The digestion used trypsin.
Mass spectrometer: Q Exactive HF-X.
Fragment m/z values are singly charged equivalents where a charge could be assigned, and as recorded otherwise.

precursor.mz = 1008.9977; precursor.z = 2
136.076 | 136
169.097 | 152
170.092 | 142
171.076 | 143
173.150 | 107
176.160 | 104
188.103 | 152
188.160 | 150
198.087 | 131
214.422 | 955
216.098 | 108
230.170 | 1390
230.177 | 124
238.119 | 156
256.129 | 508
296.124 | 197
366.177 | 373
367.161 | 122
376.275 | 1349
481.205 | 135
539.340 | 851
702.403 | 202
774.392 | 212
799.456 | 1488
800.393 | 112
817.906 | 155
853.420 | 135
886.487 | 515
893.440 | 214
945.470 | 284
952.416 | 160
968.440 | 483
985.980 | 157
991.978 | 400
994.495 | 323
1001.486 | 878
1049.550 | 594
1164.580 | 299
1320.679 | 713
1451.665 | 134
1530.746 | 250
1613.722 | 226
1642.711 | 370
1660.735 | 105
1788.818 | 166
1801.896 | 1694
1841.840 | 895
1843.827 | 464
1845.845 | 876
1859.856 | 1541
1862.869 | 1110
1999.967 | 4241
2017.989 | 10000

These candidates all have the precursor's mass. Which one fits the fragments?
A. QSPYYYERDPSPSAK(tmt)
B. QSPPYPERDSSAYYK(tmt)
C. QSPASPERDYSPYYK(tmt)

The answer is C, QSPASPERDYSPYYK(tmt). A count of matched b and y ions gives 3 for A, 5 for B and 12 for C.

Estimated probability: 0.99
Assignments: 1801.896 = y_13, 799.456 = y_4, 230.170 = cleaved tag, 376.275 = y_1, 539.340 = y_2, 1320.679 = y_8, 1049.550 = y_6, 886.487 = y_5, 256.129 = SPA internal, 968.440 = b_9, 366.177 = b_4-H2O, 1164.580 = y_7, 702.403 = y_3, 296.124 = b_3-NH3, 238.119 = SPA-H2O internal, 188.103 = a_2, 136.076 = immonium Y, 853.420 = b_8, 198.087 = b_2-H2O, 367.161 = b_4-NH3, 216.098 = b_2